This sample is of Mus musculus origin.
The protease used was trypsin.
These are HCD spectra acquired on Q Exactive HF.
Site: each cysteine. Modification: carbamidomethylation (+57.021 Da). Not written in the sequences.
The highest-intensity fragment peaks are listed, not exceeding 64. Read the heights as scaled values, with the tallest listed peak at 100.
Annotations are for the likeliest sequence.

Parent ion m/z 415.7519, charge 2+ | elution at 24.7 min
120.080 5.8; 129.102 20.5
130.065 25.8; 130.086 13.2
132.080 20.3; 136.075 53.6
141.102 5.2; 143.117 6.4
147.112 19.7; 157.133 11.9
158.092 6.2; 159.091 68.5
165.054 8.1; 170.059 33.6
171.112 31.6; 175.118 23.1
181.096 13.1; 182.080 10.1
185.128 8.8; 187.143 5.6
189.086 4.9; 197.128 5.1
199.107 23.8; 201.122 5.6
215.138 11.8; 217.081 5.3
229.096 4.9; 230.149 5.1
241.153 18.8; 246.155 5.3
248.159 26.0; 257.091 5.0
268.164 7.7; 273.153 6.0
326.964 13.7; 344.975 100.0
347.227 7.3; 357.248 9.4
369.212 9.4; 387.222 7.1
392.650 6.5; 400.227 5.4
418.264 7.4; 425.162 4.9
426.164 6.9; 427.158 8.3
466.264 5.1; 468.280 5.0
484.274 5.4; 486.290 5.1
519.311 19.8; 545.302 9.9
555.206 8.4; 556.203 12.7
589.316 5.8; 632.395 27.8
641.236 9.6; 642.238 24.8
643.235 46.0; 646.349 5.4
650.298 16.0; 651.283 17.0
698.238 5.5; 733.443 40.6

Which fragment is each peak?
129.10 [y_1-H2O] | 130.09 [y_1-NH3] | 147.11 [y_1] | 171.11 [a_2] | 181.10 [b_2-H2O] | 199.11 [b_2] | 201.12 [y_4-NH3++] | 230.15 [y_2-H2O] | 248.16 [y_2] | 347.23 [y_3] | 387.22 [internal-TITA] | 418.26 [y_4] | 466.26 [b_5-H2O] | 484.27 [b_5] | 519.31 [y_5] | 632.40 [y_6] | 733.44 [y_7]

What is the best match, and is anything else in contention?
1. PTITAVTK	99%

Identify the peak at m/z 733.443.
The m/z 733.443 peak is y_7, meaning the last 7 residues (TITAVTK), charge 1+.